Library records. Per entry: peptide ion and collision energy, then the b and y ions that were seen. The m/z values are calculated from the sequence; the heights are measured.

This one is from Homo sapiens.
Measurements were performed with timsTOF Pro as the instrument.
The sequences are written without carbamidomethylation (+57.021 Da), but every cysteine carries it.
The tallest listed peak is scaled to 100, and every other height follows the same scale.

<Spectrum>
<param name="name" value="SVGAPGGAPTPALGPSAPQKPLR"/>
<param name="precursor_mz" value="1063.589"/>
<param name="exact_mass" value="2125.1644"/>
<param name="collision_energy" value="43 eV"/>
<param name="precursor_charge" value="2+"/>
<mz>315.166 412.219 469.241 513.351 526.262 597.299 738.462 795.400 963.489 993.584 1050.605 1076.573 1331.779</mz>
<intensity>100 74 36 65 93 59 61 16 57 54 59 17 16</intensity>
<assignment>"b4" "b5" "b6" "y4" "b7" "b8" "y6" "b10" "b12" "y9" "y10" "b13" "y13"</assignment>
</Spectrum>

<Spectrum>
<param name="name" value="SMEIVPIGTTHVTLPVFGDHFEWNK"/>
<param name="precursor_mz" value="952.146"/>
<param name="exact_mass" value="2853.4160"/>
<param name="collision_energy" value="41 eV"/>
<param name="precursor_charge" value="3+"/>
<mz>219.080 261.156 348.122 430.706 447.235 461.206 488.220 560.275 576.278 590.265 657.328 688.325 723.346 740.397 827.433 860.405 913.455 928.481 998.016 1014.502 1029.529 1032.453 1043.013 1140.080 1148.081 1197.616 1254.158 1278.590 1297.641 1318.679 1375.643 1479.788</mz>
<intensity>35 17 100 10 16 49 22 58 15 13 6 29 6 4 9 22 30 9 24 10 15 17 6 9 56 28 25 11 24 26 10 12</intensity>
<assignment>"b2" "y2" "b3" "y6++" "y3" "b4" "y7++" "b5" "y4" "y9++" "b6" "y11++" "y5" "b14++" "b8" "y6" "y15++" "b9" "b19++" "y17++" "b10" "y8" "y18++" "b21++" "y20++" "y21++" "y22++" "y10" "b23++" "y23++" "y11" "b14"</assignment>
</Spectrum>

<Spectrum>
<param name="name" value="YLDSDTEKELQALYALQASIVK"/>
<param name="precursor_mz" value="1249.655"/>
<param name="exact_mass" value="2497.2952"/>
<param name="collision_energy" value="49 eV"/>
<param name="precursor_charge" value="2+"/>
<mz>246.181 446.297 479.214 517.334 645.393 695.288 758.477 824.331 829.514 952.426 992.578 1176.699</mz>
<intensity>38 16 17 16 100 84 94 14 36 41 91 48</intensity>
<assignment>"y2" "y4" "b4" "y5" "y6" "b6" "y7" "b7" "y8" "b8" "y9" "y11"</assignment>
</Spectrum>

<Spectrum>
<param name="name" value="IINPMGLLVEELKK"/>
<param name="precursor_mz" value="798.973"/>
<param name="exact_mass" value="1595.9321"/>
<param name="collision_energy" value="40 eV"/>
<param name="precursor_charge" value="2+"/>
<mz>227.175 341.218 388.292 438.271 517.334 626.333 646.377 739.417 745.445 852.501 858.529 971.614 1028.635 1159.676 1256.728 1370.771</mz>
<intensity>43 70 80 62 25 12 63 11 47 30 47 43 30 100 31 45</intensity>
<assignment>"b2" "b3" "y3" "b4" "y4" "b6" "y5" "b7" "y6" "b8" "y7" "y8" "y9" "y10" "y11" "y12"</assignment>
</Spectrum>

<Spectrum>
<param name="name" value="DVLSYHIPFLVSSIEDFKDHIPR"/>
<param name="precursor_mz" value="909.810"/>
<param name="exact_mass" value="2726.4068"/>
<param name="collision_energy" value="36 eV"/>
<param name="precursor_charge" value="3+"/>
<mz>522.315 578.791 637.342 678.849 828.425 828.441 901.975 908.462 1007.044 1075.573 1156.575 1200.621 1257.163</mz>
<intensity>90 20 51 98 53 69 84 84 100 45 20 84 67</intensity>
<assignment>"y4" "y9++" "y5" "y11++" "b7" "y14++" "y15++" "b16++" "y17++" "y18++" "y9" "y20++" "y21++"</assignment>
</Spectrum>

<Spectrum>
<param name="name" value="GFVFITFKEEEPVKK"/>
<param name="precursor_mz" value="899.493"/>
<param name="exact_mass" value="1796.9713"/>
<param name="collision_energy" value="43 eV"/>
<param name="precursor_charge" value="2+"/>
<mz>275.208 304.166 374.276 451.234 471.329 564.318 600.372 665.366 729.414 858.457 986.552 1069.572 1133.620 1198.614 1234.668 1327.657 1347.752 1523.778</mz>
<intensity>41 86 32 35 100 27 21 39 30 55 41 51 26 7 51 13 30 13</intensity>
<assignment>"y2" "b3" "y3" "b4" "y4" "b5" "y5" "b6" "y6" "y7" "y8" "b9" "y9" "b10" "y10" "b11" "y11" "b13"</assignment>
</Spectrum>

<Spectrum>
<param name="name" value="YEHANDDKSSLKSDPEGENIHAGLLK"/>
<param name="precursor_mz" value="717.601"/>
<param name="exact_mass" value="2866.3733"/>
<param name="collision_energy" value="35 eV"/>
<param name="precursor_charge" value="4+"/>
<mz>251.173 260.197 293.113 319.703 376.245 430.172 430.302 433.266 501.209 501.340 526.298 530.720 574.236 615.252 638.398 639.346 694.826 696.859 730.279 738.342 740.376 751.482 795.855 804.423 845.306 865.525 904.481 908.903 973.401 1001.935 1051.589 1058.956 1060.433 1115.498 1147.465 1184.028</mz>
<intensity>12 100 61 58 100 52 53 71 74 15 27 25 41 32 79 76 75 44 26 68 86 12 13 12 53 46 48 73 15 12 12 60 41 33 13 59</intensity>
<assignment>"y5++" "y2" "b2" "y6++" "y7++" "b3" "y4" "y8++" "b4" "y5" "y10++" "b9++" "b10++" "b5" "y6" "y12++" "b12++" "y13++" "b6" "b13++" "y14++" "y7" "b14++" "y15++" "b7" "y8" "y17++" "b16++" "b8" "b18++" "y10" "b19++" "b9" "b20++" "b10" "b21++"</assignment>
</Spectrum>

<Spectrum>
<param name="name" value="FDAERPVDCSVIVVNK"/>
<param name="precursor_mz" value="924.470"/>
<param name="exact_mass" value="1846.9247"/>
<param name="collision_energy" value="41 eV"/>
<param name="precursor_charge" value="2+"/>
<mz>334.140 360.224 459.293 463.182 572.377 619.283 815.405 918.508 930.432 1177.494 1276.563 1488.715 1587.784</mz>
<intensity>74 90 32 84 42 90 100 32 42 33 59 16 32</intensity>
<assignment>"b3" "y3" "y4" "b4" "y5" "b5" "b7" "y8" "b8" "b10" "b11" "b13" "b14"</assignment>
</Spectrum>

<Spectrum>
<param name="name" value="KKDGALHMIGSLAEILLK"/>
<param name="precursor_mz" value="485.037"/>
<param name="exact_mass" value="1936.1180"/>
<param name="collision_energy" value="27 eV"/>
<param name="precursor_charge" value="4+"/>
<mz>373.281 441.237 486.365 526.289 569.805 613.367 615.408 626.348 686.445 726.387 750.426 799.529</mz>
<intensity>42 51 13 14 74 47 30 48 55 32 100 47</intensity>
<assignment>"y3" "b8++" "y4" "b10++" "b11++" "b6" "y5" "b12++" "y6" "b14++" "b7" "y7"</assignment>
</Spectrum>

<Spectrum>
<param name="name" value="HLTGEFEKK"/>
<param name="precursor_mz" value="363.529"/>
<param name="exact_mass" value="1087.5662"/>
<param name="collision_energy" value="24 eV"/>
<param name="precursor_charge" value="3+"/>
<mz>251.150 275.208 276.163 352.198 369.195 404.250 409.219 419.719 538.262 551.319 685.330 737.383 838.430</mz>
<intensity>41 41 22 39 15 100 99 56 16 29 14 36 15</intensity>
<assignment>"b2" "y2" "y4++" "b3" "y6++" "y3" "b4" "y7++" "b5" "y4" "b6" "y6" "y7"</assignment>
</Spectrum>